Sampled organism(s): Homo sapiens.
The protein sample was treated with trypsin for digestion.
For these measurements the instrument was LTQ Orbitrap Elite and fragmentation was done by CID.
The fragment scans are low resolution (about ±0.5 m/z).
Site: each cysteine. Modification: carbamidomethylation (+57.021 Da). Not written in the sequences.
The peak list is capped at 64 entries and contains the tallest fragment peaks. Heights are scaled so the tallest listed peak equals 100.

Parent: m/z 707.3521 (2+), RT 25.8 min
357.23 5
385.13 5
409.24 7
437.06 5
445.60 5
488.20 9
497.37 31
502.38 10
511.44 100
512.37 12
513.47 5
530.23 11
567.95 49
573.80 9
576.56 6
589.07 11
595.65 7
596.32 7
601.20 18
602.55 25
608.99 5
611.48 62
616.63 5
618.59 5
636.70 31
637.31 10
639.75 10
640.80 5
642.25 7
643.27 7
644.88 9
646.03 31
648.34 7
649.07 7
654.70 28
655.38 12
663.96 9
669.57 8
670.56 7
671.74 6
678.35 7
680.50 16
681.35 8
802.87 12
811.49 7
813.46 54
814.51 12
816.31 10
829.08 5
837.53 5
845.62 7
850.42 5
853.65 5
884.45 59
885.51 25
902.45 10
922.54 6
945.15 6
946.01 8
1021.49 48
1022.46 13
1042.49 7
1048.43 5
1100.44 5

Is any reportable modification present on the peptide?
No.

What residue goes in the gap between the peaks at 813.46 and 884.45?
The spacing of 70.99 matches alanine (A), whose residue mass is 71.04.

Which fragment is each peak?
  511.44 b9²⁺
  611.48 b11²⁺
  884.45 b8
  813.46 b7
  567.95 b10²⁺
  1021.49 b9
  885.51 b8 13C
  601.20 y6
  1022.46 b9 13C
  814.51 b7 13C
  530.23 y5
  902.45 y9

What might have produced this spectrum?
RLLEGEDAHLSSS [0.99]

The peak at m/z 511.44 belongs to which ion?
At m/z 511.44: b9²⁺, corresponding to the first 9 residues (RLLEGEDAH), charge 2+.

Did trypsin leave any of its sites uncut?
No cut occurred after R1, so the count is 1.